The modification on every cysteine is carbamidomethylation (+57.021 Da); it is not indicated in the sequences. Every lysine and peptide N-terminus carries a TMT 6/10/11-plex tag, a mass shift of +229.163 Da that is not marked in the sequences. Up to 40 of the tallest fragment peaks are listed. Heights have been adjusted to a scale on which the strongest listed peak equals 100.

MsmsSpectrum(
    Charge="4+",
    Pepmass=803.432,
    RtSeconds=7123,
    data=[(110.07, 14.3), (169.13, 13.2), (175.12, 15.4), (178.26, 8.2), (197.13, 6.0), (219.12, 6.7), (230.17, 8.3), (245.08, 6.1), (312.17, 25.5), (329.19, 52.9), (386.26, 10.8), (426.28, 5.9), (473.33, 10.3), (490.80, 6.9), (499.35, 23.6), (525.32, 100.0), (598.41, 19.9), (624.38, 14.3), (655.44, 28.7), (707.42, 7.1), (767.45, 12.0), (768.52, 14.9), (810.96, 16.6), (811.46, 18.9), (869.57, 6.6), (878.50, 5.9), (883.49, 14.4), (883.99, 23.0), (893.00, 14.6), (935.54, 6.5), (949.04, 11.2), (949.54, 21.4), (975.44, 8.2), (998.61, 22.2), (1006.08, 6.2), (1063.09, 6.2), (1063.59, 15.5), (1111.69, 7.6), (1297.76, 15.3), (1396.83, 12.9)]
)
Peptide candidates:
1) GVLVGLTEIGEVHSYIIDEGEM(ox)VPVPGR (99%)
Modifications: oxidation on M22; Calculated monoisotopic mass: 3209.6845 Da; Explained intensity: 88%; Cleavages seen: 18 of 27; Protein: Citrate synthase (Dhaf_0903, B8FY79); Protein positions: 48-75; Species: Desulfitobacterium hafniense; Measured neutral mass: 3209.699 Da
Assignments: y5 = 525.32 | y3 = 329.19 | b5 = 655.44 | y3-NH3 = 312.17 | b3 = 499.35 | b15-H2O^2 isotope = 883.99 | b8 = 998.61 | b16^2 isotope = 949.54 | b4 = 598.41 | b14^2 isotope = 811.46 | b14^2 = 810.96 | b18^2 isotope = 1063.59 | y1 = 175.12 | b11 = 1297.76 | b6 = 768.52 | b15-H2O^2 = 883.49 | Imm-H = 110.07 | y6 = 624.38 | int(VP-CO) = 169.13 | b12 = 1396.83 | b13^2 = 767.45 | b16^2 = 949.04 | b2 = 386.26 | tag ion = 230.17 | b9 = 1111.69 | y7-CH4SO = 707.42 | b7 = 869.57 | b18^2 = 1063.09 | int(DE) = 245.08 | int(VP) = 197.13

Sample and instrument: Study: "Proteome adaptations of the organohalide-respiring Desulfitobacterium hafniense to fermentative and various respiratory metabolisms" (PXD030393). Species: Desulfitobacterium hafniense DCB-2. Recorded for this sample: strain: DCB-2; material: cells; extract: OFF-Gel peptide fraction; fraction: 01. Digestion enzyme: trypsin. The mass spectrometer used was Orbitrap Fusion Lumos, with HCD as the fragmentation method.